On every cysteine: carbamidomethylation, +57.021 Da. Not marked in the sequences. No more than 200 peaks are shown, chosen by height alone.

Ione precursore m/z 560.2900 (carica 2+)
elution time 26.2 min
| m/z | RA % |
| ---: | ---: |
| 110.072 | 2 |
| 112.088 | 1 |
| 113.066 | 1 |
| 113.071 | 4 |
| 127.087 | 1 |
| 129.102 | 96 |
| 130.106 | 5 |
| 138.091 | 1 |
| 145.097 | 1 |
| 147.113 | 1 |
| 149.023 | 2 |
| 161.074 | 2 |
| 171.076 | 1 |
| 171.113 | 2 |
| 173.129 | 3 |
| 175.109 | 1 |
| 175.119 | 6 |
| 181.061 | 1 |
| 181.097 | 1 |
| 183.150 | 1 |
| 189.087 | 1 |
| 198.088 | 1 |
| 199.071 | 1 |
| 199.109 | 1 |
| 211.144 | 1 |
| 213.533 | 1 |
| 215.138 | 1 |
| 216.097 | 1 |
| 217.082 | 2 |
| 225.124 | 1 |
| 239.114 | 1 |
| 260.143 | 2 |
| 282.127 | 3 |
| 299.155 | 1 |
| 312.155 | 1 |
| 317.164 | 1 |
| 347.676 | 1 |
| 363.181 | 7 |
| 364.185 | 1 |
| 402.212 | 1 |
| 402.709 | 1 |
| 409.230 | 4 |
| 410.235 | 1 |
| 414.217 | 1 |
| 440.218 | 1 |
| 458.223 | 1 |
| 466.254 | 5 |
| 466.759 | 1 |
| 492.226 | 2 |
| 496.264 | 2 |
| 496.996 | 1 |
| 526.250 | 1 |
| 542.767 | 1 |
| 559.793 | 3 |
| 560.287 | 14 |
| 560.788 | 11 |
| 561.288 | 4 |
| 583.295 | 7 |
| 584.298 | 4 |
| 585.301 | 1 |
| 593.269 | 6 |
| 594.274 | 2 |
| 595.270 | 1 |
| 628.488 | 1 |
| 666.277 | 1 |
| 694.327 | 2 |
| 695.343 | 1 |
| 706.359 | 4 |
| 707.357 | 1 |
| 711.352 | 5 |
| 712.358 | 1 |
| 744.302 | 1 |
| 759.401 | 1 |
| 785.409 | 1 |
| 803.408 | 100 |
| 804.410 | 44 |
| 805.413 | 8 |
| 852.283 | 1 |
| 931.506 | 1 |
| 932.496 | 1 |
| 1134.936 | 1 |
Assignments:
112.088 → immonium R-NH3
161.074 → a2
175.119 → y1
183.150 → int PL-CO
211.144 → int PL
215.138 → int LT
260.143 → int MK
299.155 → b3-H2O
317.164 → b3
363.181 → y3
364.185 → y3 M+1
402.212 → y7++
414.217 → b4
466.254 → y8++
466.759 → y8++ M+1
492.226 → y4
560.287 → p++
560.788 → p++ M+1
561.288 → p++ M+2
593.269 → y5
594.274 → y5 M+1
706.359 → y6
707.357 → y6 M+1
785.409 → y7-H2O
803.408 → y7
804.410 → y7 M+1
805.413 → y7 M+2
931.506 → y8
Ranking: {"GMKPLTEGMR": "90%"}
Calculated monoisotopic mass: 1118.5576 Da
Precursor error: +7.0 ppm
Intensity explained: 56%
Organism: Homo sapiens
Observed mass: 1118.565 Da
Residues the ladder does not order: G1-M2, G8-M9

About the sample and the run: The analysed material came from Homo sapiens. Fragmentation = HCD.